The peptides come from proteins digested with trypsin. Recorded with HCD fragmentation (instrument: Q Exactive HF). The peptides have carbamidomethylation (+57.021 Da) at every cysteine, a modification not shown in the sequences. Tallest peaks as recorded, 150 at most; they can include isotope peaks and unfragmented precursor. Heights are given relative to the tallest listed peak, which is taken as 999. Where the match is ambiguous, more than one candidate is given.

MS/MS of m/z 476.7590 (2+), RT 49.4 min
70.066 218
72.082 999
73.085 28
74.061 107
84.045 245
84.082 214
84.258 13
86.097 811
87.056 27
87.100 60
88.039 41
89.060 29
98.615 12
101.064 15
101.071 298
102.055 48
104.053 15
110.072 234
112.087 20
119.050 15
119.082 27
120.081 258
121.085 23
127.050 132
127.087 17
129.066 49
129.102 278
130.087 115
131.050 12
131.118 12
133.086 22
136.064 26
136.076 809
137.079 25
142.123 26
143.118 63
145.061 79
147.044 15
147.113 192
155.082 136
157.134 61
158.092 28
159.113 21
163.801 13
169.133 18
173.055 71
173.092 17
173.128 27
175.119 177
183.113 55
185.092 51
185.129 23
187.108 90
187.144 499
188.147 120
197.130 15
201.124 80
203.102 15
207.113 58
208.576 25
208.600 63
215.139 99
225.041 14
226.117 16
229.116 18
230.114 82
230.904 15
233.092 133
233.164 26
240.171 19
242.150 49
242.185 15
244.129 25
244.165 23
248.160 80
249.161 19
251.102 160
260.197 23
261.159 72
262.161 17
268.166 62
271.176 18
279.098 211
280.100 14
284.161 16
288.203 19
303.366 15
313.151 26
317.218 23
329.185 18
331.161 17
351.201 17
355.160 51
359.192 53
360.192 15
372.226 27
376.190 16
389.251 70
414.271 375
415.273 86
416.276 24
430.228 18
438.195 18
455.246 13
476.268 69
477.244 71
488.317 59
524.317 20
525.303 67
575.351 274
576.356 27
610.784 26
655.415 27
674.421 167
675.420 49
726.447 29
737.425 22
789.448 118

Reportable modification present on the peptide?
None to report.

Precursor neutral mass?
It comes to 951.503 Da, via (m/z − 1.00728) × 2.

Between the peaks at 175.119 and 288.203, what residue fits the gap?
The two peaks differ by 113.084; this matches leucine or isoleucine (L/I), residue mass 113.084.

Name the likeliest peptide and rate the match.
#1 YDVSVTLR: 99%

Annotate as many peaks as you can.
| m/z | ion |
|---|---|
| 72.082 | imm V |
| 73.085 | imm V isotope |
| 74.061 | imm T |
| 86.097 | imm L/I |
| 87.100 | imm L/I isotope |
| 88.039 | imm D |
| 112.087 | imm R-NH3 |
| 136.076 | imm Y |
| 137.079 | imm Y isotope |
| 158.092 | y1-NH3 |
| 159.113 | internal VS-CO |
| 173.128 | internal VT-CO |
| 175.119 | y1 |
| 183.113 | internal VT-H2O |
| 187.108 | internal VS |
| 187.144 | internal TL-CO |
| 188.147 | internal TL-CO isotope |
| 197.130 | internal TL-H2O |
| 201.124 | internal VT |
| 215.139 | internal TL |
| 251.102 | a2 |
| 271.176 | y2-NH3 |
| 279.098 | b2 |
| 280.100 | b2 isotope |
| 288.203 | y2 |
| 372.226 | y3-NH3 |
| 389.251 | y3 |
| 488.317 | y4 |
| 575.351 | y5 |
| 576.356 | y5 isotope |
| 674.421 | y6 |
| 675.420 | y6 isotope |
| 789.448 | y7 |

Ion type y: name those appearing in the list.
y1, y2, y3, y4, y5, y6 and y7.

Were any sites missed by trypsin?
Zero missed sites.

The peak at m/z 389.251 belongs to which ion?
The peak at m/z 389.251 is y3: the last 3 residues (TLR), charge 1+.

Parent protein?
Ig-like domain-containing protein (SCN2B, A0ABI8A640), residues 108 to 115.